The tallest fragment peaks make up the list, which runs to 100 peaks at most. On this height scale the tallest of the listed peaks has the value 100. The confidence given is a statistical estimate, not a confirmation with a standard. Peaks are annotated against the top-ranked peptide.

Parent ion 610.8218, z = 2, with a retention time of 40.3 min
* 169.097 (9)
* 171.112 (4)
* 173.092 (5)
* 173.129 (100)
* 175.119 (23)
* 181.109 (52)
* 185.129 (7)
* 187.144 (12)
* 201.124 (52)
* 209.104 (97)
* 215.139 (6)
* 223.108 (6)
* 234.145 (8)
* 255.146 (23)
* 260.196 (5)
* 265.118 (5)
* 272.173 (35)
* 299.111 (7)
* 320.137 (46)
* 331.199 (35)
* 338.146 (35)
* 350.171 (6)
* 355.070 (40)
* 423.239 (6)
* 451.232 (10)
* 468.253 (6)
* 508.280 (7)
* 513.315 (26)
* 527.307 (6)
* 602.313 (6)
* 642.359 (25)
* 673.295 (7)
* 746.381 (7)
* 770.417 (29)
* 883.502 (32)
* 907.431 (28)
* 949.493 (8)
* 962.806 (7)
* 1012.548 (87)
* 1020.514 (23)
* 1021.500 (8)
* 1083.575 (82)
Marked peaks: [(175.119, "y1 +R"), (272.173, "y2 +P"), (513.315, "y5 +GAI"), (642.359, "y6 +E"), (770.417, "y7 +Q"), (883.502, "y8 +L"), (1012.548, "y9 +E"), (1083.575, "y10 +A"), (209.104, "b2 +HA"), (338.146, "b3 +E"), (451.232, "b4 +L"), (255.146, "y2-NH3"), (320.137, "b3-H2O"), (181.109, "a2"), (423.239, "a4"), (602.313, "precursor-NH3^2"), (185.129, "int. AI")]
Proposed peptide: HAELQEGAIPR (prob. 0.99)
PTMs: none | Molecular formula: C52H85N17O17 | Monoisotopic mass: 1219.6309 Da | Matched intensity: 61% | Bond coverage: 8 of 10 | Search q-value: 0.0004 | Order not shown by the fragments: G7-I9

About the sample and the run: Protease for the digest: trypsin. Instrument: Q Exactive.